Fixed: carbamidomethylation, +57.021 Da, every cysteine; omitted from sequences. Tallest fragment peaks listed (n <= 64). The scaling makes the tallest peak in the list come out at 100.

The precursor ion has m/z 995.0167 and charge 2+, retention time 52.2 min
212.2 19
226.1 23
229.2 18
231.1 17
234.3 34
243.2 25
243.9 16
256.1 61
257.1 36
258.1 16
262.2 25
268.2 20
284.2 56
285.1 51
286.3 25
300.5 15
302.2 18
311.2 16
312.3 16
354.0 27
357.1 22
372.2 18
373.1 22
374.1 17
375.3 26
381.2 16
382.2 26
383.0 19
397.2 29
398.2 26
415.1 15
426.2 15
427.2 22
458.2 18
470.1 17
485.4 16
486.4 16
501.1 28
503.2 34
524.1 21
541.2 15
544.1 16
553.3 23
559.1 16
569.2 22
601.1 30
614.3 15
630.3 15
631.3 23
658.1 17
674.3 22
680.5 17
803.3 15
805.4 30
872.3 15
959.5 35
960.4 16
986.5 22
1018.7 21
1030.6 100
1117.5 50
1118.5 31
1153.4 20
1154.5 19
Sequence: KNFLQQLSPQGFGFYSK
Match probability: 99%
Monoisotopic mass: 1988.0156 Da; Matched intensity: 35%; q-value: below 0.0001; Taxon: Bacillus subtilis
Annotation:
mz,ion
1030.6,y9
1117.5,y10
959.5,b8
234.3,y2
503.2,b4
1118.5,y10 isotope
601.1,y5
805.4,y7
397.2,y3
243.2,b2
631.3,b5
226.1,b2-NH3
373.1,b3-NH3
372.2,b3-H2O
544.1,y4
485.4,b4-H2O
960.4,b8 isotope
614.3,b5-NH3

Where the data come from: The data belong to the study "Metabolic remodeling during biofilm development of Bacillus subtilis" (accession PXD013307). The sample is from Bacillus subtilis subsp. subtilis NCIB 3610 = ATCC 6051 = DSM 10. Conditions of this sample: strain: NCIB 3610; material: pellicle biofilm cells; time: 32 h. Digestion was done with trypsin. The fragments were produced by HCD. Low-resolution MS/MS; allow 0.5 m/z on fragment masses.